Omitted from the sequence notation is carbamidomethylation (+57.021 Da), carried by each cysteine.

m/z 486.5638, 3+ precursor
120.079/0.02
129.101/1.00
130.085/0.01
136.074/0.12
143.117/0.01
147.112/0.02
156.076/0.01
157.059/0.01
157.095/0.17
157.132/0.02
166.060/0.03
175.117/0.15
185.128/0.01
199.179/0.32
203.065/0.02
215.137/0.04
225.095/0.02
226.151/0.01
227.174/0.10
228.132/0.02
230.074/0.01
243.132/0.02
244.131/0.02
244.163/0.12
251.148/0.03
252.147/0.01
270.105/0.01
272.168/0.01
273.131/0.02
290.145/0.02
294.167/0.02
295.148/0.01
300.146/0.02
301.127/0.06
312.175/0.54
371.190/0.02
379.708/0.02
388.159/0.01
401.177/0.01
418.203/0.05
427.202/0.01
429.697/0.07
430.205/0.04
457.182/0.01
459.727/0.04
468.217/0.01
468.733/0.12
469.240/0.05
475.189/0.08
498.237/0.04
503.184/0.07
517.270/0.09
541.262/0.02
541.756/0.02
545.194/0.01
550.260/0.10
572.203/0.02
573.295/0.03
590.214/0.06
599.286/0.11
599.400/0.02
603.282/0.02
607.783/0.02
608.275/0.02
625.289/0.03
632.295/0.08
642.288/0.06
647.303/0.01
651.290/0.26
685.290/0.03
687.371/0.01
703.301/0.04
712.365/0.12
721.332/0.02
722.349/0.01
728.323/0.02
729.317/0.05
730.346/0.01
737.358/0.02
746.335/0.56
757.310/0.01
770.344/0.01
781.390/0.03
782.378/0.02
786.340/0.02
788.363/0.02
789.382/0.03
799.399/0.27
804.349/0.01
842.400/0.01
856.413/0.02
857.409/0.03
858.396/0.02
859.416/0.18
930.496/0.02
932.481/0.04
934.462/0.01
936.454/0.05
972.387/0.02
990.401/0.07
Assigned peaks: y1 +R = 175.117; y2 +H = 312.175; y3 +D = 427.202; y4 +A = 498.237; y5 +T = 599.286; y5 2+ = 300.146; y6 +L = 712.365; y7 +S = 799.399; y8 +H = 936.454; y8 2+ = 468.733; y9 2+ +Y = 550.260; y10 2+ +D = 607.783; y11 2+ +S = 651.290; b2 +GV = 157.095; b3 +S = 244.131; b8 2+ = 430.205; b12 2+ = 642.288; y2-H2O = 294.167; y2-NH3 = 295.148; y7-H2O = 781.390; y7-NH3 = 782.378; y8-H2O 2+ = 459.727; y9-H2O 2+ = 541.262; y9-NH3 2+ = 541.756; a2 = 129.101; int SD = 203.065; int LT = 215.137; int HS = 225.095; int YH-CO = 273.131; int YH = 301.127; int YHS = 388.159; int SDYH = 503.184; imm Y = 136.074
Suggested sequence: GVSDYHSLTADHR (firm, 99%)
Chemical formula: C61H92N20O22; Calculated monoisotopic mass: 1456.6695 Da; Explained intensity: 56%; Bonds covered: 11 of 12; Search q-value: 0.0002; Neutral mass: 1456.670 Da

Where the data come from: Protease for the digest: trypsin. The peptide ions were fragmented by HCD; the mass spectrometer was Orbitrap Exploris 480.